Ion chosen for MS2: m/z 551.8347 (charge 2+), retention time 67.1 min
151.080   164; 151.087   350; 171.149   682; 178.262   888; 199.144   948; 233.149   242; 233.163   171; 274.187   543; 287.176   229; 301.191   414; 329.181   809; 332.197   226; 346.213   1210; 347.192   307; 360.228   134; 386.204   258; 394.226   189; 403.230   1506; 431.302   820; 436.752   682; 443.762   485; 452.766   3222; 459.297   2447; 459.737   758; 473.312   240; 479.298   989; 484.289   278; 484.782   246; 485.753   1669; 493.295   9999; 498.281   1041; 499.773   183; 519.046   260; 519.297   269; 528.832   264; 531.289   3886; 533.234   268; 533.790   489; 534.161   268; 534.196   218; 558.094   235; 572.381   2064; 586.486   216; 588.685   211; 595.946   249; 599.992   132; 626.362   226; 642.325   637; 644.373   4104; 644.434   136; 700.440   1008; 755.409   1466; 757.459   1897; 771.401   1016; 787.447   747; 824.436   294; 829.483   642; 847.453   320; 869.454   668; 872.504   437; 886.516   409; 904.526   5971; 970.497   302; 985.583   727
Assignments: a2 (171.149), b2 (199.144), y2 (274.187), b3 (346.213), int VFL (360.228), y3-NH3 (386.204), y3 (403.230), a4 (431.302), y7-H2O^2 (443.762), y7^2 (452.766), b4 (459.297), int VFLI (473.312), b8-H2O^2 (484.289), b8-NH3^2 (484.782), b8^2 (493.295), y4 (531.289), b5 (572.381), y5-H2O (626.362), y5 (644.373), b6 (700.440), y6 (757.459), b7 (829.483), y7-H2O (886.516), y7 (904.526), b8 (985.583)
Proposed sequence: VVFLIQERV (0.99)
Modifications: none
Formula: C52H87N13O13
Share of listed intensity explained: 70%
Bond coverage: 7 of 8
Neutral mass: 1101.655 Da

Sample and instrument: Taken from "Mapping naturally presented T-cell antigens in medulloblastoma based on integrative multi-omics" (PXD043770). Species of origin: Homo sapiens. Tissue lysed in CHAPS buffer; HLA-I (W6/32) and HLA-II (Tü39/L243) immunoaffinity purification, TFA elution, ultrafiltration; some ZipTip C18 desalted, others direct injection; label-free DDA on Orbitrap Fusion Lumos. The sample: material: brain tumor tissue; clinical group: medulloblastoma; extract: HLA class I immunoprecipitation (W6/32). These peptides were analyzed without prior protease digestion. Acquisition details: instrument Orbitrap Fusion Lumos, fragmentation CID.